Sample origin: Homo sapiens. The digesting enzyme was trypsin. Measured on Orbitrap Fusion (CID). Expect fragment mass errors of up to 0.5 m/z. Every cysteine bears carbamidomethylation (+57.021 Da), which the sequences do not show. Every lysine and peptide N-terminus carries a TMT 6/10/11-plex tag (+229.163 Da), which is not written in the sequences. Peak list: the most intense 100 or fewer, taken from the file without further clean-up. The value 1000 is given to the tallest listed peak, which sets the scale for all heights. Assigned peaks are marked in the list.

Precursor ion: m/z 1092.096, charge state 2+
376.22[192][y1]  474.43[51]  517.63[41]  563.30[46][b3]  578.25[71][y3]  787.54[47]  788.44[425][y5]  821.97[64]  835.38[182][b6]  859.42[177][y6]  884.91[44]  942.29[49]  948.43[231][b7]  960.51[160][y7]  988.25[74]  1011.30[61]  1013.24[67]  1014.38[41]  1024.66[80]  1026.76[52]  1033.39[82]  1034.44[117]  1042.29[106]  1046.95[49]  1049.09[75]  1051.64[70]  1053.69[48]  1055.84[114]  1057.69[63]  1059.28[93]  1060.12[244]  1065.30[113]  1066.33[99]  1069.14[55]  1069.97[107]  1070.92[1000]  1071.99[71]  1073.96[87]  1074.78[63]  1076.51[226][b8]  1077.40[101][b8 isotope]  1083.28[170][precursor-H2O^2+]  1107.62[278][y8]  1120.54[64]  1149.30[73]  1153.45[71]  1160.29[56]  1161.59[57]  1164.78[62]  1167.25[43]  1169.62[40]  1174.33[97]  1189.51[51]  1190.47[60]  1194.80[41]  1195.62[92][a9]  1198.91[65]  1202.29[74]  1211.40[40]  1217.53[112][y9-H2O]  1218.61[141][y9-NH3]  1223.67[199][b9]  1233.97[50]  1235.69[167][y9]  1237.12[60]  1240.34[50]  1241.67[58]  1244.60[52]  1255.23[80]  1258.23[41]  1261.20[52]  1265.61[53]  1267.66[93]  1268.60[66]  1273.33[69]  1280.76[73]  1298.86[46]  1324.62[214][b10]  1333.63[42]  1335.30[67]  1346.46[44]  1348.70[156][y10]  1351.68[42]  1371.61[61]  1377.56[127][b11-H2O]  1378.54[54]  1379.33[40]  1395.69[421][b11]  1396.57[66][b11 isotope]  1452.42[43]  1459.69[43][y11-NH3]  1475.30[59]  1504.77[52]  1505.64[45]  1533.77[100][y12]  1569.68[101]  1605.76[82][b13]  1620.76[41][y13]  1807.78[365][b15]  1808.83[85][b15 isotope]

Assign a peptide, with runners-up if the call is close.
EGFSGQIQFTAPLSDK, 99%